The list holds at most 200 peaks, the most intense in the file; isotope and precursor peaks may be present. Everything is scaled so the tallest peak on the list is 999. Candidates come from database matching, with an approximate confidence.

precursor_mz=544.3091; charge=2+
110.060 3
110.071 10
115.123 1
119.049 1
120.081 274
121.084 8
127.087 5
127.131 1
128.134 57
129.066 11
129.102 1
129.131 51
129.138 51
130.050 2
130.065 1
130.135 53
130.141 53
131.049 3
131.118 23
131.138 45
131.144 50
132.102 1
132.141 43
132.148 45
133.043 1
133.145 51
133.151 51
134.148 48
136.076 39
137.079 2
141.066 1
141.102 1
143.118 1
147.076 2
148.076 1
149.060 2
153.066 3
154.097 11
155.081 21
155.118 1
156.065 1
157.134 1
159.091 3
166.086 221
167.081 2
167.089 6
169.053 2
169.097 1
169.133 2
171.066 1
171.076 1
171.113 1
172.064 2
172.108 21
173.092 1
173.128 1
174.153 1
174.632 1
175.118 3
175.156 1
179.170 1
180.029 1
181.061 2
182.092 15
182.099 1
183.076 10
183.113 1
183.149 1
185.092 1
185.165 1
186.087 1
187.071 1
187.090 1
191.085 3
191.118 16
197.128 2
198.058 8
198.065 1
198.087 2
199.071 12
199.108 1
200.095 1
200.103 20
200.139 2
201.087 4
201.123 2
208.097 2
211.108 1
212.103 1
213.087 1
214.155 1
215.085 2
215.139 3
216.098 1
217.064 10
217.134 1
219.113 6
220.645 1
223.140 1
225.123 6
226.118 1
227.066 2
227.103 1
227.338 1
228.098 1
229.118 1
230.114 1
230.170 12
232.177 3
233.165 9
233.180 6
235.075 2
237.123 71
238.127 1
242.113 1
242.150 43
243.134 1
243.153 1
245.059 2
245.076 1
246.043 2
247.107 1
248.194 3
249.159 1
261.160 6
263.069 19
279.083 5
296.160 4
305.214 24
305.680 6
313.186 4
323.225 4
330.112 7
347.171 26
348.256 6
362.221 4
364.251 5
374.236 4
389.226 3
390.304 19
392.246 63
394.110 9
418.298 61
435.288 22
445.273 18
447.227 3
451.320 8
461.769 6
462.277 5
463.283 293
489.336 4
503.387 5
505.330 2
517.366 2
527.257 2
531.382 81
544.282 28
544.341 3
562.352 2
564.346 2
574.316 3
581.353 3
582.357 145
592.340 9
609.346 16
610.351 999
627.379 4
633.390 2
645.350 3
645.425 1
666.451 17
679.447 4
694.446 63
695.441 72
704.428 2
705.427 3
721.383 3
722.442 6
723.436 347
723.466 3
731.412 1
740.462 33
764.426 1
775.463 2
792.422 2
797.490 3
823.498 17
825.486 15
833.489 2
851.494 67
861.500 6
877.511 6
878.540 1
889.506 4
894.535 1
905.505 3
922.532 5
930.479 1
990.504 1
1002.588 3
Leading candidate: (tmtpro)-SAFLQAF (firm)
Molecular formula: C46[13C]7H79N9[15N]2O13
Organism: Rattus norvegicus
Peptide ends: one end was not made by the enzyme
Assignments: 120.081 imm(F), 121.084 imm(F) 13C, 127.131 tag reporter, 128.134 tag reporter, 129.131 tag reporter, 129.138 tag reporter, 130.135 tag reporter, 130.141 tag reporter, 131.138 tag reporter, 131.144 tag reporter, 132.141 tag reporter, 132.148 tag reporter, 133.145 tag reporter, 133.151 tag reporter, 134.148 tag reporter, 148.076 y1-H2O, 166.086 y1, 167.089 y1 13C, 172.108 int QA-CO, 200.103 int QA, 214.155 int LQ-CO, 219.113 y2-H2O, 233.165 int FL-CO, 237.123 y2, 238.127 y2 13C, 242.150 int LQ, 243.153 int LQ 13C, 261.160 int FL, 305.214 tag ion, 313.186 int LQA, 347.171 y3-H2O, 364.251 a1, 392.246 b1, 435.288 a2, 445.273 b2-H2O, 463.283 b2, 582.357 a3, 592.340 b3-H2O, 610.351 b3, 695.441 a4, 705.427 b4-H2O, 723.436 b4, 823.498 a5, 833.489 b5-H2O, 851.494 b5, 894.535 a6, 905.505 b6-NH3, 922.532 b6

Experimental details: Organism of origin: Rattus norvegicus. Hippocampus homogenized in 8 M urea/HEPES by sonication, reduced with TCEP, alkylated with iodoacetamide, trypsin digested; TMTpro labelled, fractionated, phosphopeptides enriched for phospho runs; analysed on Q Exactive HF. The sample: material: hippocampus; time: aged (70 weeks old at start); tmt mix: ethanol gavage and water gavage rats; fraction: 11. The enzyme used for digestion was trypsin. MS used: Q Exactive HF.